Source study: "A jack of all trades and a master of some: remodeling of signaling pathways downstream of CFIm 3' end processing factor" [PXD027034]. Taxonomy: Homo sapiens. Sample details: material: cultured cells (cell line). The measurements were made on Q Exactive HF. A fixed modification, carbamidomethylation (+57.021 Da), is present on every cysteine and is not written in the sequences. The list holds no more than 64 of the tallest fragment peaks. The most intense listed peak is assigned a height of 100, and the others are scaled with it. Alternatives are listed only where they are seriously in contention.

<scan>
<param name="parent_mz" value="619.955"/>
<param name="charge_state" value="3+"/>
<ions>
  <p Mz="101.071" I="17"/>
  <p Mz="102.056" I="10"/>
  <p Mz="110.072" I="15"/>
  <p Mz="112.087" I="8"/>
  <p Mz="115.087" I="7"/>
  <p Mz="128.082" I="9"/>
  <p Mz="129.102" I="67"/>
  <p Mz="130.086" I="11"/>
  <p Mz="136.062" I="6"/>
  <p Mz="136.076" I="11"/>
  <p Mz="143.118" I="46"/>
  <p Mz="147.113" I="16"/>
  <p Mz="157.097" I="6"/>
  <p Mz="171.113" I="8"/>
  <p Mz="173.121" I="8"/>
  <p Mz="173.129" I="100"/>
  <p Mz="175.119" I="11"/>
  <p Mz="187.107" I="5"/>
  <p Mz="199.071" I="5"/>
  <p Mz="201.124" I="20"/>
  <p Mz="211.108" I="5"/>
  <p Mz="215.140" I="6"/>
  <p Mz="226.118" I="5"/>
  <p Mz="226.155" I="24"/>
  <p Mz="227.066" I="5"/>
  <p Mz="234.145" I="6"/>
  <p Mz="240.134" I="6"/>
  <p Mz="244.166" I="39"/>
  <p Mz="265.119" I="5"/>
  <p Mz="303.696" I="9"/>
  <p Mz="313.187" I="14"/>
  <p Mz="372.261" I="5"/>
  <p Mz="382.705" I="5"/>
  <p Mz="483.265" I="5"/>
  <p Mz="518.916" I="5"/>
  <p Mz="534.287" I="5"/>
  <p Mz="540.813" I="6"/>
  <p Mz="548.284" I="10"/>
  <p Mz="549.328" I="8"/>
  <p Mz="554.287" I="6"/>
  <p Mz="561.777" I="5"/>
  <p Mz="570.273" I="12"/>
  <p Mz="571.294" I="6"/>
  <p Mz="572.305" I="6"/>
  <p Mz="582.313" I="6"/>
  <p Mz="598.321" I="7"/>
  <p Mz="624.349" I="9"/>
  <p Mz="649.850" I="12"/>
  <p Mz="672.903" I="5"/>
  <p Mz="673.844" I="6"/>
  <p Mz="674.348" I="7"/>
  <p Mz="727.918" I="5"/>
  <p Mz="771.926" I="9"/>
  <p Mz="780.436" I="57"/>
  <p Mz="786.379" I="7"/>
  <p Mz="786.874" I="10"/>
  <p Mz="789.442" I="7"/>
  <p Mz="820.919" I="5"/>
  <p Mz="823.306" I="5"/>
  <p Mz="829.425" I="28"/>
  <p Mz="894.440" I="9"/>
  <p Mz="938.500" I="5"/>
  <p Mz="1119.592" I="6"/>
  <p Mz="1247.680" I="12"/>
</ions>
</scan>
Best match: unassigned